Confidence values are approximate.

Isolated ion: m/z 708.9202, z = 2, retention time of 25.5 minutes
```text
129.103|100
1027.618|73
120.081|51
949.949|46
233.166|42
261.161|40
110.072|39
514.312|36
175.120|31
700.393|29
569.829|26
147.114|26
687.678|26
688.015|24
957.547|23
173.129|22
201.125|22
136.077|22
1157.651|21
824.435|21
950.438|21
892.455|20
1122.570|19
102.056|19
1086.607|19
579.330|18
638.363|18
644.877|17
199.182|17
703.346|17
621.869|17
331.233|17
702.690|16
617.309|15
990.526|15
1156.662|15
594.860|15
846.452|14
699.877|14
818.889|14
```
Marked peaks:
* 147.114 = y1+
* 331.233 = y3+
* 617.309 = b5+
* 957.547 = b8+
* 1086.607 = b9+
* 1157.651 = b10+
* 579.330 = b10++
* 129.103 = y1-H2O+
* 700.393 = prec-NH3++
* 102.056 = imm E
Call: TREMVKVLEALK (0.90)
Modified residues: none | Chemical formula: C62H113N17O18S | Calculated monoisotopic mass: 1415.8170 Da | Observed mass: 1415.826 Da | Order taken from the database: T1-V5, K6-L8

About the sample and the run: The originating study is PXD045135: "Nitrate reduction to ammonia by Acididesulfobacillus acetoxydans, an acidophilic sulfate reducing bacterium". Source organism: Acididesulfobacillus acetoxydans. Recorded for this sample: strain: DSM 29876; material: cells; medium: anoxic basal medium with glycerol and yeast extract; time: mid-exponential phase; treatment: sulfate as electron acceptor (20 mM sulfate). The peptides result from digestion with trypsin. The instrument was Orbitrap Exploris 480, and the fragmentation method was HCD.